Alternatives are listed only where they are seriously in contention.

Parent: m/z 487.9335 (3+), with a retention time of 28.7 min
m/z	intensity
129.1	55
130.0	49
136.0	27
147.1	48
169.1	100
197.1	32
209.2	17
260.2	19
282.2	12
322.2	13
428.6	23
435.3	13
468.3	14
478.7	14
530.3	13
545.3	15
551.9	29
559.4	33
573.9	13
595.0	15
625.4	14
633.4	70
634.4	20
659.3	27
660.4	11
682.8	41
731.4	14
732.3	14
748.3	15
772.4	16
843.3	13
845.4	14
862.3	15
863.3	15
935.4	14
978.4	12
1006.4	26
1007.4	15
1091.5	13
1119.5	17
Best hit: PVYFQRPENALK (0.99)
Mods: none
Precursor error: +0.7 ppm
Cleavages seen: 6 of 11
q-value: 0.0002
Peak assignments: [(129.1, "y1-H2O"), (136.0, "imm(Y)"), (147.1, "y1"), (169.1, "a2"), (197.1, "b2"), (260.2, "y2"), (478.7, "y8++"), (551.9, "y9++"), (633.4, "y10++"), (682.8, "y11++")]

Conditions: Organism: Xenopus laevis. Experimental condition: material: egg extract; extract: biotinylated H3.3 N-terminal tail peptide pull-down, streptavidin beads. The enzyme used for digestion was trypsin. Spectra were recorded on Orbitrap Fusion using HCD fragmentation. Expect fragment mass errors of up to 0.5 m/z.